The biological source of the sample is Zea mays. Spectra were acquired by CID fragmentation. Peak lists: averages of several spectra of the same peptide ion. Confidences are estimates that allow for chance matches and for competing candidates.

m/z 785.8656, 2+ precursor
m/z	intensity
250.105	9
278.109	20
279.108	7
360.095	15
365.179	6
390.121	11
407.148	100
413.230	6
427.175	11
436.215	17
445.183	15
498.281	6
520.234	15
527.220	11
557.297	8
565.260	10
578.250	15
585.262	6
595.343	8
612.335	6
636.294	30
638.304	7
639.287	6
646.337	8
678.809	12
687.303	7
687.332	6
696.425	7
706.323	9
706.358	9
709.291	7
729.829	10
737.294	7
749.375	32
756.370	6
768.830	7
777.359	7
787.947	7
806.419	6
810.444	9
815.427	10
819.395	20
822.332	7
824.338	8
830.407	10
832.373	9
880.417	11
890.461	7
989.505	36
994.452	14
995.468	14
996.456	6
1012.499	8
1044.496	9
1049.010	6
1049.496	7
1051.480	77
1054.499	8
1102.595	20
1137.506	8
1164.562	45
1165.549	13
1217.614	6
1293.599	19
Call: NYEIGNMIAEAMSK
Confidence in the match: 0.99
Mods: none
Chemical formula: C66H107N17O23S2
Calculated monoisotopic mass: 1569.7167 Da
Share of listed intensity explained: 52%
Residues the ladder does not order: N1-Y2, M12-K14
Peak annotations:
250.105	9	?
278.109	20	b2
279.108	7	b2 iso1
360.095	15	?
365.179	6	y3
390.121	11	b3-NH3
407.148	100	b3
413.230	6	?
427.175	11	?
436.215	17	y4
445.183	15	?
498.281	6	?
520.234	15	b4
527.220	11	?
557.297	8	?
565.260	10	y5
578.250	15	?
585.262	6	?
595.343	8	?
612.335	6	?
636.294	30	y6
638.304	7	y12-H2O²⁺
639.287	6	?
646.337	8	?
678.809	12	?
687.303	7	?
687.332	6	?
696.425	7	?
706.323	9	?
706.358	9	?
709.291	7	?
729.829	10	?
737.294	7	?
749.375	32	y7
756.370	6	?
768.830	7	?
777.359	7	?
787.947	7	?
806.419	6	?
810.444	9	?
815.427	10	?
819.395	20	?
822.332	7	b7
824.338	8	?
830.407	10	?
832.373	9	?
880.417	11	y8
890.461	7	?
989.505	36	?
994.452	14	y9
995.468	14	y9 iso1
996.456	6	y9 iso2
1012.499	8	?
1044.496	9	?
1049.010	6	?
1049.496	7	?
1051.480	77	y10
1054.499	8	?
1102.595	20	?
1137.506	8	?
1164.562	45	y11
1165.549	13	y11 iso1
1217.614	6	?
1293.599	19	y12